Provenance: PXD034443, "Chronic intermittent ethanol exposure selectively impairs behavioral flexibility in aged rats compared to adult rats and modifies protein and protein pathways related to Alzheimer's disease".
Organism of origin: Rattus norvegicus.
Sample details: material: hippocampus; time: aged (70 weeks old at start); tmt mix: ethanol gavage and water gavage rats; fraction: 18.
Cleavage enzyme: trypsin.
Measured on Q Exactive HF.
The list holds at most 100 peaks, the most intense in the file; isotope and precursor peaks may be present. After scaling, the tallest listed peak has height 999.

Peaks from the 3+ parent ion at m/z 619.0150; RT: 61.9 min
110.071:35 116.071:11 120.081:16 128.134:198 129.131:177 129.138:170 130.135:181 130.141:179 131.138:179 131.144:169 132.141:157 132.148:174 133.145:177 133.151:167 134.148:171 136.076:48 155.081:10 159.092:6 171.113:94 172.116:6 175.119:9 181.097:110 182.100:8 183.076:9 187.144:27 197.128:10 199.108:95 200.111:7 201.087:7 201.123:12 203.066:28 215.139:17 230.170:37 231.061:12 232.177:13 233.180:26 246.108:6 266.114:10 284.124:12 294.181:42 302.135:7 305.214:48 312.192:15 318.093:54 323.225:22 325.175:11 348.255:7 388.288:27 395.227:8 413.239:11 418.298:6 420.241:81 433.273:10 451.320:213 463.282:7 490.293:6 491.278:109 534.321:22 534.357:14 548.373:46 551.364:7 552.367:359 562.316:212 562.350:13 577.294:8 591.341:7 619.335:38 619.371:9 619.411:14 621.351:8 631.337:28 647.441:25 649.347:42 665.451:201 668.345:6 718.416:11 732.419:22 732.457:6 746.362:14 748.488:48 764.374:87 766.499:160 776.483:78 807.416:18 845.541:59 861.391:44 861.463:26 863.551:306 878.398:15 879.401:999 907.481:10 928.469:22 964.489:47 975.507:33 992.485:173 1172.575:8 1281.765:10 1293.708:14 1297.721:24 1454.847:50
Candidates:
1. (tmtpro)-DAASN(deam)DIPTLTK(tmtpro) (0.99)
Modifications: a TMTpro tag on the N-terminus, deamidation on N5 and a TMTpro tag on K12; Monoisotopic mass: 1854.0232 Da; Error: +0.0 ppm; Share of listed intensity explained: 87%; Bond coverage: 11 of 11; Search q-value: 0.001; From protein: Reticulon-4 (Rtn4, Q9JK11); Stretches of unproven order: none
Ion assignments: 128.134: tag reporter, 129.131: tag reporter, 129.138: tag reporter, 130.135: tag reporter, 130.141: tag reporter, 131.138: tag reporter, 131.144: tag reporter, 132.141: tag reporter, 132.148: tag reporter, 133.145: tag reporter, 133.151: tag reporter, 134.148: tag reporter, 171.113: internal PT-CO, 172.116: internal PT-CO isotope, 181.097: internal PT-H2O, 182.100: internal PT-H2O isotope, 187.144: internal TL-CO, 197.128: internal TL-H2O, 199.108: internal PT, 200.111: internal PT isotope, 203.066: internal SN(deam), 215.139: internal TL, 231.061: internal N(deam)D, 294.181: internal IPT-H2O, 305.214: cleaved tag, 312.192: internal IPT, 318.093: internal SN(deam)D, 413.239: internal PTLT, 420.241: b1, 451.320: y1, 463.282: a2, 491.278: b2, 534.321: a3, 534.357: y2-H2O, 552.367: y2, 562.316: b3, 621.351: a4, 631.337: b4-H2O, 647.441: y3-H2O, 649.347: b4, 665.451: y3, 746.362: b5-H2O, 748.488: y4-H2O, 764.374: b5, 766.499: y4, 845.541: y5-H2O, 861.391: b6-H2O, 863.551: y5, 879.401: b6, 964.489: a7, 992.485: b7, 1172.575: b9-H2O